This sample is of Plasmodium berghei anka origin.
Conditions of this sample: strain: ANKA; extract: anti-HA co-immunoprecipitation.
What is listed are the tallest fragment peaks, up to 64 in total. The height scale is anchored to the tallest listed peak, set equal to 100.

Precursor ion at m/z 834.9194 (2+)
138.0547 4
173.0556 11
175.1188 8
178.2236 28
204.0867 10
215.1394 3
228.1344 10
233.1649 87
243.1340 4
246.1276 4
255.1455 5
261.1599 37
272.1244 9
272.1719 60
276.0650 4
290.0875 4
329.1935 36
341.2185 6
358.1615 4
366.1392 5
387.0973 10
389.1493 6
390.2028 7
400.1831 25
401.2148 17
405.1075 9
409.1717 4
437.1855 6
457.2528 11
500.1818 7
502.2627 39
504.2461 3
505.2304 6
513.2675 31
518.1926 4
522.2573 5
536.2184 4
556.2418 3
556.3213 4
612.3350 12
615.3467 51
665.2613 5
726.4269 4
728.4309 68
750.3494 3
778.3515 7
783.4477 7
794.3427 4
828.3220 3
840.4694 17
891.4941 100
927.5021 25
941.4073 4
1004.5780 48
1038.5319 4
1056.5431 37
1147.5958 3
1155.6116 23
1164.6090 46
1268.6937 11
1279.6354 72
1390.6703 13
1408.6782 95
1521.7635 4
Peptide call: FLEDC[Carbamidomethyl]LYLLTEPR (confidence 0.99)
PTMs: carbamidomethylation on C5
Formula: C76H117N17O23S
Precursor error: +0.8 ppm
Interpreted peaks:
- y1, 175.12
- internal LT, 215.14
- a2, 233.16
- internal LE, 243.13
- y2-NH3, 255.15
- b2, 261.16
- y2, 272.17
- internal DC[Carbamidomethyl], 276.07
- internal LED, 358.16
- internal EDC[Carbamidomethyl]-H2O, 387.10
- internal DC[Carbamidomethyl]L, 389.15
- b3, 390.20
- y3, 401.21
- internal EDC[Carbamidomethyl], 405.11
- internal C[Carbamidomethyl]LY, 437.19
- y4, 502.26
- b4, 505.23
- internal LEDC[Carbamidomethyl], 518.19
- y5, 615.35
- b5, 665.26
- y6, 728.43
- a6, 750.35
- b6, 778.35
- y7, 891.49
- b7, 941.41
- y8, 1004.58
- y9, 1164.61
- y10, 1279.64
- y11-H2O, 1390.67
- y11, 1408.68
- y12, 1521.76